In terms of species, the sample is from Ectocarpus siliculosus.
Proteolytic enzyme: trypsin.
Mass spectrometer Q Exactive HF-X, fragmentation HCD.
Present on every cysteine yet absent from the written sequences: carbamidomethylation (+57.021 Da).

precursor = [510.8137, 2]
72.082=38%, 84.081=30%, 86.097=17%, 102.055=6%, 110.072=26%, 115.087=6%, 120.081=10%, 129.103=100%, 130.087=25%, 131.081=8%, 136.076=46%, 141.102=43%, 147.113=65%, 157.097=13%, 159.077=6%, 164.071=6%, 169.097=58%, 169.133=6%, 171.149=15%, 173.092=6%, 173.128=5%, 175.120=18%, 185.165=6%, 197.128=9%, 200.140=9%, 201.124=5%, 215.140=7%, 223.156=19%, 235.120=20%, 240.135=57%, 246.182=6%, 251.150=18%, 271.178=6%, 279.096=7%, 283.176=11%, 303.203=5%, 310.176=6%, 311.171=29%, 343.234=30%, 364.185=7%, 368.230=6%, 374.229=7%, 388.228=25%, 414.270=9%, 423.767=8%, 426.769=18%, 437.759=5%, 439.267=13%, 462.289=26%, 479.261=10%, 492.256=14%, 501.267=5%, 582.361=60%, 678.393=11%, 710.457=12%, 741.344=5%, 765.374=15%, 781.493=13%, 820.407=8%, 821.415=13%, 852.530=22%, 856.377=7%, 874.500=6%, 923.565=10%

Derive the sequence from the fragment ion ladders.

Precursor at m/z 510.8137 and 2+, hence neutral mass 1019.613 Da.

y ions, from the C-terminus, starting at water plus a proton (19.018):
y1 147.113: +128.095 = K
y2 246.182: +99.069 = V
y3 343.234: +97.052 = P
y4 414.270: +71.036 = A
y6 582.361: +168.091 = a gap (could be A + P, in either order)
y7 710.457: +128.096 = K
y8 781.493: +71.036 = A
y9 852.530: +71.037 = A
y10 923.565: +71.035 = A
Delta (MH+ - last y): 97.06 = P

From a start of one proton (1.007), the b ions read from the N-terminal end:
b2 169.097: +168.090 = a gap (could be A + P, in either order)
b3 240.135: +71.038 = A
b4 311.171: +71.036 = A
b5 439.267: +128.096 = K
b? 678.393: +239.126 = a gap that this step does not resolve
From the last b ion up to MH+ less water: 324.22 = a gap that this step does not resolve

What the steps support is PAAAK<gap 168.091>APVK; they leave the rest open.

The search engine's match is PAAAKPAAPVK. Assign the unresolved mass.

Gap 168.091 -> PA (168.090)
Calculated mass 1019.613 Da; observed 1019.613 Da.

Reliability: 0.99
Identified fragments: 147.113 y1+ | 246.182 y2+ | 343.234 y3+ | 414.270 y4+ | 582.361 y6+ | 710.457 y7+ | 781.493 y8+ | 852.530 y9+ | 426.769 y9++ | 923.565 y10+ | 462.289 y10++ | 169.097 b2+ | 240.135 b3+ | 311.171 b4+ | 439.267 b5+ | 678.393 b8+ | 388.228 b9++ | 437.759 b10++ | 129.103 y1-H2O+ | 130.087 y1-NH3+ | 141.102 a2+ | 283.176 a4+ | 169.133 PV-CO internal | 197.128 PV internal | 200.140 AK internal | 271.178 AAK internal | 368.230 AAKP internal | 72.082 immonium V | 84.081 immonium K-NH3